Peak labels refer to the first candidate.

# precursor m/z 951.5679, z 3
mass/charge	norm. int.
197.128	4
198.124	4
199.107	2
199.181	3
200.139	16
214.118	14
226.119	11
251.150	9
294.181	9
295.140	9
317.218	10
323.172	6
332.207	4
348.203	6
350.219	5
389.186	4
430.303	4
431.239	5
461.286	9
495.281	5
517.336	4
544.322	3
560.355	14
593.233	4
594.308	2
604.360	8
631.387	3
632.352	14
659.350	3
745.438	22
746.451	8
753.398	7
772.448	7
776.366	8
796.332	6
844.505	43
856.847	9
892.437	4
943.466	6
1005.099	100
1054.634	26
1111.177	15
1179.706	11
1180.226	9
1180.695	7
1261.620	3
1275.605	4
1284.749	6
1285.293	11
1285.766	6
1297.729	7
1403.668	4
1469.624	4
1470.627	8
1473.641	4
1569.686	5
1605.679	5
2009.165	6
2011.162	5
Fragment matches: y3 +GLK = 317.218; y4 +L = 430.303; y5 +S = 517.336; y6 +S = 604.360; y8 +PA = 772.448; y19 = 2009.165; y19²⁺ = 1005.099; y20²⁺ +V = 1054.634; y21²⁺ +L = 1111.177; y22²⁺ +H = 1179.706; b3 +AAA = 214.118; b7 = 632.352; b8 +L = 745.438; b9 +V = 844.505; VP internal = 197.128; PQ-CO internal = 198.124; PQ internal = 226.119; LH internal = 251.150; VPP internal = 294.181; PPQ internal = 323.172; PLH internal = 348.203; HLV internal = 350.219; PLHL internal = 461.286; PLHLV internal = 560.355
Candidates:
#1 AAAAPLHLVPPQPLPRPLIQPASSLGLK (90%)
Molecular formula: C133H222N36O33
Monoisotopic mass: 2851.6800 Da
Precursor mass error: +0.7 ppm
Share of listed intensity explained: 65%
Cleavages seen: 10 of 27
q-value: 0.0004
Taxon: Mus musculus
Observed mass: 2851.682 Da
Stretches of unproven order: A4-L6, P10-Q20, P21-A22, G26-K28

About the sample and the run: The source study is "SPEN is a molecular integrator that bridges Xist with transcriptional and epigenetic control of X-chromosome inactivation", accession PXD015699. Organism: Mus musculus. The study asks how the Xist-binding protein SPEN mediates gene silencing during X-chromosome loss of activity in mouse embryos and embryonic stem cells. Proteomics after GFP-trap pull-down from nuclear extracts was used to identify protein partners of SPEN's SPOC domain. Experimental condition: material: nuclear extract; extract: GFP-trap immunoprecipitate. The digesting enzyme was trypsin. Instrument and fragmentation method: Q Exactive HF-X, HCD.